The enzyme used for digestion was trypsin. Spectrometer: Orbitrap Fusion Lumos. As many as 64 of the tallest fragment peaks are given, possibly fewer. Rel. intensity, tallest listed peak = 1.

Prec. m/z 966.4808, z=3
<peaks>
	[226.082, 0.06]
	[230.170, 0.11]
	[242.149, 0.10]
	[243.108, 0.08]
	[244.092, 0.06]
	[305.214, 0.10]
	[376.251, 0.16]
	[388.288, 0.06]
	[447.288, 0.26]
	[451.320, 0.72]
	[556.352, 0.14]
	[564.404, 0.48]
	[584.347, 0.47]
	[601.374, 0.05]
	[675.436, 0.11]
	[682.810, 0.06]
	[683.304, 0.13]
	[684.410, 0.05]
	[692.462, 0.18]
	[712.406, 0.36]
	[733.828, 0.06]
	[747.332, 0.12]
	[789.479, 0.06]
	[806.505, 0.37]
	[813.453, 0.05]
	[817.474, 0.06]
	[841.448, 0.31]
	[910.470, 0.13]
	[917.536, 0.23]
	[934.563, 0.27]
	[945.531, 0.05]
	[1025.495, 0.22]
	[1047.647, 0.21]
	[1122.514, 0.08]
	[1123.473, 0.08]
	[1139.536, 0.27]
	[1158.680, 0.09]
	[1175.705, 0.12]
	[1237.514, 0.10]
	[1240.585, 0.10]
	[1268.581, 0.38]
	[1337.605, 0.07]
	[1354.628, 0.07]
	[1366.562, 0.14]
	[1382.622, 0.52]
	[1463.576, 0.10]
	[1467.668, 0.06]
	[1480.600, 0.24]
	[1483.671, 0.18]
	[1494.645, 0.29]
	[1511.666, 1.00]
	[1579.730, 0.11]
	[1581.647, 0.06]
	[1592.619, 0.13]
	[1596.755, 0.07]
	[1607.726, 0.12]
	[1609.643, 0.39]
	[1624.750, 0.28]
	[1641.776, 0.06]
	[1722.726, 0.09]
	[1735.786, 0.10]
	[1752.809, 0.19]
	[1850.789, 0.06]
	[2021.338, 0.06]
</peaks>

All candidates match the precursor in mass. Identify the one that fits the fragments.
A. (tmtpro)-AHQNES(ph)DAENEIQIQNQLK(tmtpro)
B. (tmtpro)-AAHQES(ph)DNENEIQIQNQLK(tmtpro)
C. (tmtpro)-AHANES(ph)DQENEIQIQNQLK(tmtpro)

Option B.

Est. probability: 0.99
Explained peaks: internal NE-H2O = 226.08; internal IQ = 242.15; internal QN = 243.11; internal NE = 244.09; cleaved tag = 305.21; b1 = 376.25; b2 = 447.29; y1 = 451.32; a3 = 556.35; y2 = 564.40; b3 = 584.35; y3-NH3 = 675.44; a4 = 684.41; y3 = 692.46; b4 = 712.41; y4-NH3 = 789.48; y4 = 806.51; a5 = 813.45; b5 = 841.45; b6-H3PO4 = 910.47; y5-NH3 = 917.54; y5 = 934.56; b7-H3PO4 = 1025.50; y6 = 1047.65; b7 = 1123.47; b8-H3PO4 = 1139.54; y7-NH3 = 1158.68; y7 = 1175.71; b8 = 1237.51; b9-H3PO4 = 1268.58; b9 = 1366.56; b10-H3PO4 = 1382.62; b10-NH3 = 1463.58; b10 = 1480.60; b11-H3PO4 = 1511.67; a11 = 1581.65; b11-NH3 = 1592.62; b11 = 1609.64; b12-H3PO4 = 1624.75; b12 = 1722.73; b13-H3PO4 = 1752.81; b13 = 1850.79